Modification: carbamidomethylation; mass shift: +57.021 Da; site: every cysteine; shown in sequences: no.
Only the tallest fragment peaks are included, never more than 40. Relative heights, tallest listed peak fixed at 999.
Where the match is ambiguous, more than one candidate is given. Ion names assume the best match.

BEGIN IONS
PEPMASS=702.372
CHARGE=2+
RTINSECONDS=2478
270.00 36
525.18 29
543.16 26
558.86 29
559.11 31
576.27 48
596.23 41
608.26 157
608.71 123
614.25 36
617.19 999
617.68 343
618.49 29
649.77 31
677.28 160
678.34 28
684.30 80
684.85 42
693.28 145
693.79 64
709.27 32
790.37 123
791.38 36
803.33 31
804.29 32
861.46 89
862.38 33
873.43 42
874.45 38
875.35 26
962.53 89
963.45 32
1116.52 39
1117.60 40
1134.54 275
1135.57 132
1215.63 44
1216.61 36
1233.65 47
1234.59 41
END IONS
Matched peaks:
576.27: y6
677.28: y7 +T
790.37: y8 +I
861.46: y9 +A
962.53: y10 +T
1134.54: y12 +N[Deamidated]G
1233.65: y13 +V
617.19: y13++
543.16: b6
614.25: b7 +A
1116.52: y12-H2O
1117.60: y12-NH3
1215.63: y13-H2O
608.26: y13-H2O++
525.18: b6-H2O
596.23: b7-H2O
709.27: b8-H2O
693.28: precursor-H2O++
678.34: y7 iso1
791.38: y8 iso1
862.38: y9 iso1
963.45: y10 iso1
1135.57: y12 iso1
1234.59: y13 iso1
Best match: AVVN[Deamidated]GTAITSGDVAK [95%]
PTMs: deamidation on N4 | Chemical formula: C59H102N16O23 | Cleavages seen: 7 of 14 | Neutral mass: 1402.729 Da

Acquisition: Species: Rhizobium cf. leguminosarum. Recorded for this sample: material: whole cell lysate; treatment: sulfoquinovose. The peptides result from digestion with trypsin. Acquired on LTQ Orbitrap Elite with CID. Fragments were measured at unit resolution, so match them within 0.5 m/z.